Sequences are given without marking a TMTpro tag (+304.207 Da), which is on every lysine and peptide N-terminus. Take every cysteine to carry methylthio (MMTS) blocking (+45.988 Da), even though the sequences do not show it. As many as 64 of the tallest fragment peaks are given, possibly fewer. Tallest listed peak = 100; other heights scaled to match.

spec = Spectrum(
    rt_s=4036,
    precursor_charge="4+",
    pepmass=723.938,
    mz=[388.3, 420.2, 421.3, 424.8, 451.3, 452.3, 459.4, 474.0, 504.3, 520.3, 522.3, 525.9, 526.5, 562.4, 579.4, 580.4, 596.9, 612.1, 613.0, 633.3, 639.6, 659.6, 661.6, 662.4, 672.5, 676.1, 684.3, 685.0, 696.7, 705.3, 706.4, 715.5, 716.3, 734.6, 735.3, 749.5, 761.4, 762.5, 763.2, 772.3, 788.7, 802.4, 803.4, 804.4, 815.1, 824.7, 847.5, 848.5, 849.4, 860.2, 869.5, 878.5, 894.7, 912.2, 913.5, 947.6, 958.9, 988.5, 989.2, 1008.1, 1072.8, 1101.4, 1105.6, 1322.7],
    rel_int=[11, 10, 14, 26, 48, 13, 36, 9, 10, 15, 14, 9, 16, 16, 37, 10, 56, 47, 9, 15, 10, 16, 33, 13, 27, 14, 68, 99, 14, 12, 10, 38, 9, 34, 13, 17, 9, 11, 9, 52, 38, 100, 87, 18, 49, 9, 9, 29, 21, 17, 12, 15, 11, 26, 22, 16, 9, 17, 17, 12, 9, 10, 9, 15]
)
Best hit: REVIDLLKPDQVEGIQK [0.99]
Modified residues: only the fixed ones; Calculated mass: 2891.7266 Da; Explained intensity: 48%; Backbone bonds with an ion: 10 of 16; Protein match: Kinectin (KTN1, Q86UP2); Order not fixed by the main ion series: R1-I4, L6-K8, P9-D10
Assignments:
| m/z | ion |
|---|---|
| 451.3 | y1 |
| 452.3 | y1 iso1 |
| 459.4 | b5(2+) |
| 562.4 | a2 or y2-NH3 |
| 579.4 | y2 |
| 580.4 | y2 iso1 |
| 596.9 | b10(3+) |
| 639.6 | b11(3+) |
| 659.6 | y9(2+) or y12(3+) |
| 661.6 | a3 |
| 672.5 | b12(3+) or b3-NH3 |
| 715.5 | b13(3+) |
| 734.6 | b14(3+) |
| 749.5 | y4 |
| 772.3 | b15(3+) |
| 788.7 | b8(2+) |
| 802.4 | b4 |
| 815.1 | b16(3+) |
| 878.5 | y5 |
| 894.7 | b10(2+) |
| 958.9 | b11(2+) |
| 988.5 | y12(2+) |
| 1008.1 | b12(2+) |
| 1072.8 | b13(2+) |
| 1101.4 | b14(2+) |
| 1105.6 | y7 |

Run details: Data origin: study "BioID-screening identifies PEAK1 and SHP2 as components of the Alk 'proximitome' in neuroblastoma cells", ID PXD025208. Sampled organism(s): Homo sapiens. The sample: strain: neuroblastoma cell line expressing inducible ALK-BirA*; material: cells; extract: streptavidin pull-down of biotinylated proteins. Digested with trypsin. Acquisition details: instrument Orbitrap Fusion Lumos, fragmentation CID. Fragment m/z values are accurate only to about 0.5.